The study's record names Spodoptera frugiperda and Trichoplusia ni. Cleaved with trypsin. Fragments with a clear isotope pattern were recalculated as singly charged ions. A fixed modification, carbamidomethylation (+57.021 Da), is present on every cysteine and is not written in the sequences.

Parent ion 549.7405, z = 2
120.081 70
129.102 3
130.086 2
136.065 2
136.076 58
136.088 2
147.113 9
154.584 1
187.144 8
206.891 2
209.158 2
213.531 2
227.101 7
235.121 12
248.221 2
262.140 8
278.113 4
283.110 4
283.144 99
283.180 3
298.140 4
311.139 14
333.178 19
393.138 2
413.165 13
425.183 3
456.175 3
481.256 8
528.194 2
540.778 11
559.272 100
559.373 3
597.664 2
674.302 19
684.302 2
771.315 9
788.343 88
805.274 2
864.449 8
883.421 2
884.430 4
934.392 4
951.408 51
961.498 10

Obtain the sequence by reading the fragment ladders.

Charge 2+ and m/z 549.7405 put the neutral mass of the precursor at 1097.466 Da.

With water plus a proton (19.018) as the starting point, the y ladder from the C-terminus reads:
y1 147.113: +128.095 = K
y2 262.140: +115.027 = D
y3 333.178: +71.038 = A
y5 559.272: +226.094 = a mass that would fit E + P
y6 674.302: +115.030 = D
y7 788.343: +114.041 = N
y8 951.408: +163.065 = Y
Step from the last y ion to MH+: 147.07 = F

In the b series, reading runs from the N-terminus and begins at a proton (1.007):
b2 311.139: +310.132 = a mass that would fit F + Y
b3 425.183: +114.044 = N

These steps get as far as FYND[gap 226.094]ADK, leaving the gaps open.

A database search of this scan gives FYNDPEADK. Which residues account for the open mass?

PE weighs 226.095, for the gap of 226.094.
Total: 1097.467 Da calculated, 1097.466 Da from the precursor.

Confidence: 0.99
Marked peaks:
147.113	y1
262.140	y2
333.178	y3
559.272	y5
674.302	y6
788.343	y7
951.408	y8
311.139	b2
425.183	b3
129.102	y1-H2O
130.086	y1-NH3
771.315	y7-NH3
283.144	a2
227.101	internal PE
278.113	internal YN
298.140	internal PEA
393.138	internal YND
413.165	internal DPEA
456.175	internal NDPE
120.081	imm F
136.076	imm Y